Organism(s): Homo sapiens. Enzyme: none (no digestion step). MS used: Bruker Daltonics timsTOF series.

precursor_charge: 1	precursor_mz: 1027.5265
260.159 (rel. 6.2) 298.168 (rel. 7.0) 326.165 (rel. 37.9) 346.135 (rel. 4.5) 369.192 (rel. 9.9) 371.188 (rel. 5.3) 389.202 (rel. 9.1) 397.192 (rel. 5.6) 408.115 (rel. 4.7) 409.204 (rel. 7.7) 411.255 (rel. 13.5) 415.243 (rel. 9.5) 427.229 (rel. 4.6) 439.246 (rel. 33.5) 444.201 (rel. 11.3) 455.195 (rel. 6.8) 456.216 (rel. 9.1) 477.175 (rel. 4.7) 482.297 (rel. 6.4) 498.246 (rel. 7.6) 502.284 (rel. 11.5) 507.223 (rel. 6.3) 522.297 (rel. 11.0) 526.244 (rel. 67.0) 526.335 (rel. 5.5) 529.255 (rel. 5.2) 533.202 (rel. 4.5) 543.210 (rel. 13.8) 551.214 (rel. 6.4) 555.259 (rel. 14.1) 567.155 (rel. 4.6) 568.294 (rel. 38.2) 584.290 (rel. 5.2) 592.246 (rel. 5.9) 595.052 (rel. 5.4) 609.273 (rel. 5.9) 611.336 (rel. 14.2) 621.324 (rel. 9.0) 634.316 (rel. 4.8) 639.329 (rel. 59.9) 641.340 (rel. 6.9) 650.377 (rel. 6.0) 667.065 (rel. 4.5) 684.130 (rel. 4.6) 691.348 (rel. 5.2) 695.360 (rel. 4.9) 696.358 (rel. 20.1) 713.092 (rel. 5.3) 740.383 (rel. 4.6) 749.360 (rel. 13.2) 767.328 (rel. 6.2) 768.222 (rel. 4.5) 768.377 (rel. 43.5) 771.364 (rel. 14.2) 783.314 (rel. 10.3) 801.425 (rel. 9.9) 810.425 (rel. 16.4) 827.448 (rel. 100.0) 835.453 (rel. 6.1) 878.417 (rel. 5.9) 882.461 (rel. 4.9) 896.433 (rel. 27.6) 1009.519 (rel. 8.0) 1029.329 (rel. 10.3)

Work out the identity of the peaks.
260.159 is y2 +QL | 389.202 is y3 +E | 502.284 is y4 +I | 827.448 is y7 +PDI | 526.244 is b5 | 639.329 is b6 +I | 768.377 is b7 +E | 896.433 is b8 +Q | 371.188 is y3-H2O | 810.425 is y7-NH3 | 621.324 is b6-H2O | 878.417 is b8-H2O | 498.246 is a5 | 611.336 is a6 | 740.383 is a7 | 1009.519 is parent-H2O | 326.165 is internal-PDI | 439.246 is internal-PDII | 568.294 is internal-PDIIE | 696.358 is internal-PDIIEQ

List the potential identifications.
#1 AEPDIIEQL, probability 99%

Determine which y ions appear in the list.
y2, y3, y4 and y7.